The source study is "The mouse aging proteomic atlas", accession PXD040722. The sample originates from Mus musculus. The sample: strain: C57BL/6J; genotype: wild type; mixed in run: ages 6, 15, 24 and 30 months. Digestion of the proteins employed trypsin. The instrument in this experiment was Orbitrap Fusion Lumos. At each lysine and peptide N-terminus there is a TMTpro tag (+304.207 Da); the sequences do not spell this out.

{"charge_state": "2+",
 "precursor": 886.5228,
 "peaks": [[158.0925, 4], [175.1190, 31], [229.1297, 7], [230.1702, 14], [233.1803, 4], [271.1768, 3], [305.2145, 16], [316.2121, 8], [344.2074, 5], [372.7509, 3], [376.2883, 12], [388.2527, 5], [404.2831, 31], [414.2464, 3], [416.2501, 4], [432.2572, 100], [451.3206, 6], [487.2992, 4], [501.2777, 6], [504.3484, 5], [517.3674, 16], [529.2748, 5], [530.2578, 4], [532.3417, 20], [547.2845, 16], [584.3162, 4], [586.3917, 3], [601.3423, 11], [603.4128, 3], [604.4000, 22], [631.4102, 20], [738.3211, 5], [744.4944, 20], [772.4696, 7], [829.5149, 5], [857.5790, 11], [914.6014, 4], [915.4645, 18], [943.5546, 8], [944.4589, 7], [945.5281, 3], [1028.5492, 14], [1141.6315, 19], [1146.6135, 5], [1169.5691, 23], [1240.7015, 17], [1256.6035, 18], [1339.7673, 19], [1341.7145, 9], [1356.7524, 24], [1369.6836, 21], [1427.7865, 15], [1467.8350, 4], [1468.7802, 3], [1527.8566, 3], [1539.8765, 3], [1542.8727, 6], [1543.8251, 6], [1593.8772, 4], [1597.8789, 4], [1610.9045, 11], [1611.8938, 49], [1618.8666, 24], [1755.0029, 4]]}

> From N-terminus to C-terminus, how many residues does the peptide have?
A total of 13 residues.

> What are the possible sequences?
QVVLLGQENAQLR, 99%

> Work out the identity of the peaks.
y1-NH3 (158.0925), y1 (175.1190), y2-NH3 (271.1768), whole tag (305.2145), y4 (487.2992), a2 (504.3484), b2 (532.3417), y5-NH3 (584.3162), y5 (601.3423), a3 (603.4128), b3 (631.4102), b4 (744.4944), b5 (857.5790), b6 (914.6014), y8 (915.4645), y9 (1028.5492), y10 (1141.6315), y11 (1240.7015), y12 (1339.7673)

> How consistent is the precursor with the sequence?
Calculated m/z 886.5211 implies an error of +1.9 ppm.